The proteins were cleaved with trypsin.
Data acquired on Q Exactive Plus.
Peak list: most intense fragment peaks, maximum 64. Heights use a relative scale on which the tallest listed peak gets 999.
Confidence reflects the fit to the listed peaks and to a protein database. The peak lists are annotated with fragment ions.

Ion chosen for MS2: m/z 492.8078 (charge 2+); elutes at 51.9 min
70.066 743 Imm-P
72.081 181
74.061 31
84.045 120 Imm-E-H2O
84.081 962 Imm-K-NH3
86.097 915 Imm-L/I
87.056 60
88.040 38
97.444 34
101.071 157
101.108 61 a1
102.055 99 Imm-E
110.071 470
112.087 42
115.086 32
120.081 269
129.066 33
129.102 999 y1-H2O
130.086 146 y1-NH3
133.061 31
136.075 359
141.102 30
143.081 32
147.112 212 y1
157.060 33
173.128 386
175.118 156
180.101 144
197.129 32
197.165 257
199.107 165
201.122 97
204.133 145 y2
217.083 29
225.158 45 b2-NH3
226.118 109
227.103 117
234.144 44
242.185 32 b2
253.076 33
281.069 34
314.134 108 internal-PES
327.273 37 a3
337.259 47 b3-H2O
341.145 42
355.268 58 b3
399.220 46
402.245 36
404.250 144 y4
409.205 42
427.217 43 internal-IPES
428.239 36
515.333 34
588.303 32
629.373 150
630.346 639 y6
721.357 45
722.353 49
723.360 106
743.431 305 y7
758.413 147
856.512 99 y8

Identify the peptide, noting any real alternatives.
KIIPESIGK
Probability correct: 99%
Other candidates: nothing close

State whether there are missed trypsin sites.
1, C-terminal to K1.

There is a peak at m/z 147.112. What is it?
m/z 147.112 is labelled y1, which refers to the last residue (K), charge 1+.